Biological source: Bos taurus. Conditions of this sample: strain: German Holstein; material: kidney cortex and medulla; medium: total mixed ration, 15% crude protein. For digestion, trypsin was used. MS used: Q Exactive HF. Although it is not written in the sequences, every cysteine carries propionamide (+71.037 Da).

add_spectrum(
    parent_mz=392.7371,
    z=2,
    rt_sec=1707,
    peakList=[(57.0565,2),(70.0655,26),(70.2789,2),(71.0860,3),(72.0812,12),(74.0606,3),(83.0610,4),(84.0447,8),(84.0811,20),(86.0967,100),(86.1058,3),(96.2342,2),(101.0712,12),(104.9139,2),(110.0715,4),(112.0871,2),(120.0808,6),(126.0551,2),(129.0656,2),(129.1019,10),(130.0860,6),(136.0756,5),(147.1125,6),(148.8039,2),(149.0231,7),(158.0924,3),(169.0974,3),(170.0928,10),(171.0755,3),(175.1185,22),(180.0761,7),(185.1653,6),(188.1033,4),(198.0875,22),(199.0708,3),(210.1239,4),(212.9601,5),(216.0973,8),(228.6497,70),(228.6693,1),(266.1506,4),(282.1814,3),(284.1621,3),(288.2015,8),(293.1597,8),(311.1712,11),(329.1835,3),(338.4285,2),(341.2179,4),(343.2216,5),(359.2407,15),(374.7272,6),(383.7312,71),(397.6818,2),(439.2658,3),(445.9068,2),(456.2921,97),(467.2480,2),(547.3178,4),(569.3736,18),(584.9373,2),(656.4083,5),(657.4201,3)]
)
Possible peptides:
1. QSLPAIR, 99%
Molecular formula: C34H61N11O10
Calculated monoisotopic mass: 783.4603 Da
Explained intensity: 74%
Cleavages seen: 6 of 6
Protein's organism: Bos taurus
Precursor neutral mass: 783.460 Da
Fragment matches: immonium L/I (86.0967); y4 (456.2921); prec-H2O++ (383.7312); y4++ (228.6497); immonium P (70.0655); y1 (175.1185); b2-H2O (198.0875); y5 (569.3736); y3 (359.2407); a1 (101.0712); b3-H2O (311.1712); b2 (216.0973); immonium Q-NH3 (84.0447); y2 (288.2015); y6 (656.4083); a2 (188.1033); b2-NH3 (199.0708); y1-NH3 (158.0924); b3 (329.1835); y4-NH3 (439.2658); LPA internal (282.1814); PA internal (169.0974); immonium R-NH3 (112.0871)